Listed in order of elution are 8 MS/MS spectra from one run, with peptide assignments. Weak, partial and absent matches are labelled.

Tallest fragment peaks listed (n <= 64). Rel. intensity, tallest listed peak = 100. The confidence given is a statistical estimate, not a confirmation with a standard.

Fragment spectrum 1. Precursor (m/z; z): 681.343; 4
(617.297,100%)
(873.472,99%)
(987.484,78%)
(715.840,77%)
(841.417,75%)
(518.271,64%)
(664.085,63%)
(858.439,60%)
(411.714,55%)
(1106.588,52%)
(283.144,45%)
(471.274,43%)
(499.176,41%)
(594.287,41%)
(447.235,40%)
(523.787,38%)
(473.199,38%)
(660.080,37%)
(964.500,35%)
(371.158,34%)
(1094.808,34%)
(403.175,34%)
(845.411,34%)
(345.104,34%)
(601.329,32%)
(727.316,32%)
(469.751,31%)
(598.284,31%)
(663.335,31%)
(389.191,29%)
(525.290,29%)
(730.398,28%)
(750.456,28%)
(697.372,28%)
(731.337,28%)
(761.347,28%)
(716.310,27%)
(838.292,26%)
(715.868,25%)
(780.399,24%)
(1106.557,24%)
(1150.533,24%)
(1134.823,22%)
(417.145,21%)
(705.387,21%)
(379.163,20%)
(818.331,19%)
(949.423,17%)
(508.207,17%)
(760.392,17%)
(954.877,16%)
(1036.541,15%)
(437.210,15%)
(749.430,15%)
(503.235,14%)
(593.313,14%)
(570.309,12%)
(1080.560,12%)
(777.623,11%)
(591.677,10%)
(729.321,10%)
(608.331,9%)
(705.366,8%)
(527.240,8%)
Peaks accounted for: y_4 471.274, y_5 608.331, y_6 705.387, y_8 873.472, y_12^2+ 601.329, y_15^2+ 715.868, b_4 283.144, b_9^2+ 411.714, b_10^2+ 447.235, b_11 964.500, b_12^2+ 518.271, b_13 1106.557, b_18^2+ 761.347, int. N(+0.98)GGN(+0.98) 345.104
Top hit: APGGGQRPTAAAAAN(+0.98)GGN(+0.98)GVTAPAPHPAQR [0.75]; else APGGGQRPTAAAAANGGN(+0.98)GVTAPAPHPAQR at M+1 [0.10]; else other [0.15]
The 1 Da shift has two readings: isotope or deamidation.

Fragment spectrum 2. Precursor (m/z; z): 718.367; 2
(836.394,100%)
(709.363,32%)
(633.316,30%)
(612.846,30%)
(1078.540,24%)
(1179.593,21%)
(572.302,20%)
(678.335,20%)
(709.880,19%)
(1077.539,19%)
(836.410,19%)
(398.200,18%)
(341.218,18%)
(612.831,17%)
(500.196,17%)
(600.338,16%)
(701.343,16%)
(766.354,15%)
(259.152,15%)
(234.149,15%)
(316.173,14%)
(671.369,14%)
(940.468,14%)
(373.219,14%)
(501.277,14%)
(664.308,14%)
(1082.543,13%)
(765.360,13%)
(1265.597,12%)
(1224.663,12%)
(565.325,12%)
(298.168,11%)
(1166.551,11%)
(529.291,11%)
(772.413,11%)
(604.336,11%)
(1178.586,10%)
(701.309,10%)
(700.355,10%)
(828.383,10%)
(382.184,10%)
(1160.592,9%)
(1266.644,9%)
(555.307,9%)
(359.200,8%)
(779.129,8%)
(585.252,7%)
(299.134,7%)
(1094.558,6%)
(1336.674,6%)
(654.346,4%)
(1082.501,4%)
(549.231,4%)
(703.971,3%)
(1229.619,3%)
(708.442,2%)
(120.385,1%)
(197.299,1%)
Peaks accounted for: y_2 234.149, y_6 664.308, y_7 765.360, y_8 836.394, y_11 1077.539, y_12 1178.586, y_13 1265.597, y_13^2+ 633.316, y_14 1336.674, b_6 529.291, b_7 600.338, b_8 671.369, b_9 772.413, y_12-H2O 1160.592, b_5-H2O 398.200, parent-H2O^2+ 709.363, y_11 isotope 1078.540
Top hit: VASTGLAATEETASK [0.99]
Monoisotopic mass: 1434.7202 Da | Matched intensity: 43% | Backbone bonds with an ion: 9 of 14 | Cleavage: one end was not made by the enzyme | Stretches of unproven order: G5-L6, E10-A13, S14-K15

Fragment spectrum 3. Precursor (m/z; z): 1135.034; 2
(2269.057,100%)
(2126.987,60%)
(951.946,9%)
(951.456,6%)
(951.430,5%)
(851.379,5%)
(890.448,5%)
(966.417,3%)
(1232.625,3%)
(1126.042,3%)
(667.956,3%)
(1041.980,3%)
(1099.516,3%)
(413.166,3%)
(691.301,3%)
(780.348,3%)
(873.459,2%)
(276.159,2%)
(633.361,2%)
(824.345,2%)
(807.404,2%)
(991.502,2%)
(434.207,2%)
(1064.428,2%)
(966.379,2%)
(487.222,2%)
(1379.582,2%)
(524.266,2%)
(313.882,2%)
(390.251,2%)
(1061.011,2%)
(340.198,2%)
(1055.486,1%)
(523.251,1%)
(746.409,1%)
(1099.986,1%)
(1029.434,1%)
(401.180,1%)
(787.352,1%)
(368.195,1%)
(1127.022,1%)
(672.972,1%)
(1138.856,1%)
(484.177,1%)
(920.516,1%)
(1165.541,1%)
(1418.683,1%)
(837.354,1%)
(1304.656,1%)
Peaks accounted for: y_2 276.159, y_8 746.409, y_10 890.448, y_11 991.502, y_14 1232.625, y_16 1418.683, y_21^2+ 951.430, y_23 2126.987, y_24^2+ 1099.516, b_4 368.195, b_8 780.348, b_9 851.379, b_10 966.417, b_15 1379.582, y_23-NH3^2+ 1055.486, a_4 340.198, parent-H2O^2+ 1126.042, parent 2269.057, int. PAED 413.166, int. PQPAE 523.251
Top hit: AAPQPAEDADAGPSTSGGGSGVIEK [0.90]
Monoisotopic mass: 2268.0506 Da | Matched intensity: 77% | Backbone bonds with an ion: 11 of 24 | Cleavage: one end was not made by the enzyme | Stretches of unproven order: P3-Q4, P5-D8, G12-S14, S16-G17, G18-I23, E24-K25

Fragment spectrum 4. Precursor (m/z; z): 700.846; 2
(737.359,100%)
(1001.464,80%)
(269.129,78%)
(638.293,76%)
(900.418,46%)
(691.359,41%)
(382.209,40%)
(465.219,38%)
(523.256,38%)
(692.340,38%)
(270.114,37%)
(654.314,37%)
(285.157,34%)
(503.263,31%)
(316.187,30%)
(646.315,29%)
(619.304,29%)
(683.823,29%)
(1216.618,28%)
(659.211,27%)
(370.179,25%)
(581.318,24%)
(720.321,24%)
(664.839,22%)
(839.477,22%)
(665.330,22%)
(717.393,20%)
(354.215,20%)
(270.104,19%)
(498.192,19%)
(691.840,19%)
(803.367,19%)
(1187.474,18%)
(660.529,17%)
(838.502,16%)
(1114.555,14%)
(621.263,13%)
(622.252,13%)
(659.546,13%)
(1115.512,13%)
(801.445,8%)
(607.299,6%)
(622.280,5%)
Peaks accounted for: y_4 523.256, y_5 638.293, y_6 737.359, y_7 900.418, y_8 1001.464, y_9 1114.555, y_5-NH3 621.263, y_6-NH3 720.321, b_3-H2O 269.129, b_3-NH3 270.104, b_4-H2O 382.209, b_6-H2O 646.315, parent-H2O^2+ 691.840, parent-NH3^2+ 692.340, int. TLT 316.187
Top hit: GQTLTYVN(+0.98)GYQR [0.98]
Monoisotopic mass: 1399.6732 Da | Matched intensity: 50% | Backbone bonds with an ion: 6 of 11 | Stretches of unproven order: G1-T3, G9-R12

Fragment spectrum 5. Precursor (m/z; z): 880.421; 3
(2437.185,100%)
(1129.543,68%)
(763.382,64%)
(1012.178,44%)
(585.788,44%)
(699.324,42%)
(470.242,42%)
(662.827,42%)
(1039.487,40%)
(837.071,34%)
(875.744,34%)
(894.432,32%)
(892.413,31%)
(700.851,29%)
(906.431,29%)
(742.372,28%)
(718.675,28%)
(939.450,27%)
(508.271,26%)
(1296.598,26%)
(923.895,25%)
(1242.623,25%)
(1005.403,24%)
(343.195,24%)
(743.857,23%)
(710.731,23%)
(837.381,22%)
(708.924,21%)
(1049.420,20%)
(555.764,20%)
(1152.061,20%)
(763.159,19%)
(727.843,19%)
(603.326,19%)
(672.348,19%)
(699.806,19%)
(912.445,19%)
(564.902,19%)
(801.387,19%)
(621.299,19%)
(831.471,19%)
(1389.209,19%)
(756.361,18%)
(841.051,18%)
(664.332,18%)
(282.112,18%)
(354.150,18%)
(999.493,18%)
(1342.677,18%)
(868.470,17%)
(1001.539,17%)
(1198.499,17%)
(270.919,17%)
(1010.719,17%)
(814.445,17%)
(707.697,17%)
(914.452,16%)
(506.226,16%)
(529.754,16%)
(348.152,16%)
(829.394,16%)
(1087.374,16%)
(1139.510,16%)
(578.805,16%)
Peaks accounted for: y_4 508.271, y_7 763.382, y_8 892.413, y_9 1039.487, y_10^2+ 555.764, y_12 1296.598, y_13^2+ 699.324, b_7 829.394, b_9 999.493, b_12 1342.677, b_3-H2O 354.150, b_12-H2O^2+ 662.827, b_14-NH3^2+ 756.361, a_7 801.387
Top hit: AYHEQLSVAEITN(+0.98)AAFEPASMMVK at M+1 [0.60]; else other [0.40]

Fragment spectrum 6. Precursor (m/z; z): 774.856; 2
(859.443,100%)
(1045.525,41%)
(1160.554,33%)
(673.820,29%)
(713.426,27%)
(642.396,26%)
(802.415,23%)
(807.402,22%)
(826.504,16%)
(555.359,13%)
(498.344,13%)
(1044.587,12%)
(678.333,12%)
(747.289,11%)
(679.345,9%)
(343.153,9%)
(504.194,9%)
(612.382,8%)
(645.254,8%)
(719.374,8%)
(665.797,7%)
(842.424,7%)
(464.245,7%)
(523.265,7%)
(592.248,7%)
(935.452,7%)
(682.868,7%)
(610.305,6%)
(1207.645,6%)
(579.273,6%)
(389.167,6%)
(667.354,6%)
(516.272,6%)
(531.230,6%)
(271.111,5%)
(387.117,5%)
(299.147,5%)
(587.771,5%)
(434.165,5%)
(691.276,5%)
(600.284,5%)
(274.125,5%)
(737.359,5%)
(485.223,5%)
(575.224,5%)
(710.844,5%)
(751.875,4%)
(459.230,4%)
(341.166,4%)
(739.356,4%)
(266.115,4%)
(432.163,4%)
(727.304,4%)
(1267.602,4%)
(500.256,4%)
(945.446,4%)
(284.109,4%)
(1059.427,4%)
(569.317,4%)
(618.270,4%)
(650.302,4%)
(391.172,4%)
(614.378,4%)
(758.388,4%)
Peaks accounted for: y_4 498.344, y_5 555.359, y_6 642.396, y_7 802.415, y_8 859.443, y_9 1045.525, y_9^2+ 523.265, y_10 1160.554, y_11^2+ 673.820, b_3 389.167, b_4 504.194, b_6 747.289, y_8-NH3 842.424
Top hit: MAWDWGC(+57.02)SGPILR [0.99]
Monoisotopic mass: 1547.7013 Da | Matched intensity: 48% | Backbone bonds with an ion: 8 of 12 | Cleavage: one end was not made by the enzyme | Stretches of unproven order: M1-A2, P10-R13

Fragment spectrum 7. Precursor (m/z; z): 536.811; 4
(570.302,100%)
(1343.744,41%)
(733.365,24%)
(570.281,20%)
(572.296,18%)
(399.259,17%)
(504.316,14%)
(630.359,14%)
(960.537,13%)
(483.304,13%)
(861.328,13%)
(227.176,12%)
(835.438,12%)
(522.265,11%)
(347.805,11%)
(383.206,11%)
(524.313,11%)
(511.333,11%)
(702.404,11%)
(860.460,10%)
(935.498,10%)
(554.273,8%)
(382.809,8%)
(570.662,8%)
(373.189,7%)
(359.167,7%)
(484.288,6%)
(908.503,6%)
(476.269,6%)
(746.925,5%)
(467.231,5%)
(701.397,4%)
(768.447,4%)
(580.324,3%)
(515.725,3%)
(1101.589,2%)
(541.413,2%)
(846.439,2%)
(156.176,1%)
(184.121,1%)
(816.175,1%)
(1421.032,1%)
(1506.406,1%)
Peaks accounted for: y_7 768.447, y_12 1343.744, b_6 630.359, b_7 701.397, b_7 isotope 702.404
Top hit: KSIGPFAVPEVIHWAPGLPK at M+1 [0.40]; else other [0.60]

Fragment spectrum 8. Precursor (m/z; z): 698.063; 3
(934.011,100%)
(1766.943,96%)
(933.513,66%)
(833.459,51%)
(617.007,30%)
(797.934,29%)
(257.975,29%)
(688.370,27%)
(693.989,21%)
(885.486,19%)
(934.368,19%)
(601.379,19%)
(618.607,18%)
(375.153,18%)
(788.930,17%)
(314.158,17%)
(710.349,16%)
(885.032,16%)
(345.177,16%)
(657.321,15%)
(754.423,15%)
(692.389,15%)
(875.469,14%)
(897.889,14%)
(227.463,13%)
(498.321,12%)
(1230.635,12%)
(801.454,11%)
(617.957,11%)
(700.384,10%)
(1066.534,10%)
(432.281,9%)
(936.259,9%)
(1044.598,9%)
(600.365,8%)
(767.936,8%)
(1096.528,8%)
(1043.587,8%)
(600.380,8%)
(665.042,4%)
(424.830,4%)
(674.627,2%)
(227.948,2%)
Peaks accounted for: -
Top hit: no confident match

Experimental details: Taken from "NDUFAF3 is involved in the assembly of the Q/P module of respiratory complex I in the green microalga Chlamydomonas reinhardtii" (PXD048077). This one is from Chlamydomonas reinhardtii. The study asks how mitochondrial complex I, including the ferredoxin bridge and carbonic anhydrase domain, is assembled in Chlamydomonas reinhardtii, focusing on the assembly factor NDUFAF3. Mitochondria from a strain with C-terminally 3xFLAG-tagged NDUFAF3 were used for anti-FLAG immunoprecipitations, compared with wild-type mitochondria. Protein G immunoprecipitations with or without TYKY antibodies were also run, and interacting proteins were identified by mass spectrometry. Experimental condition: material: purified mitochondria; extract: immunoprecipitation eluate. Proteolytic enzyme: trypsin. The experiment used Q Exactive as its mass spectrometer.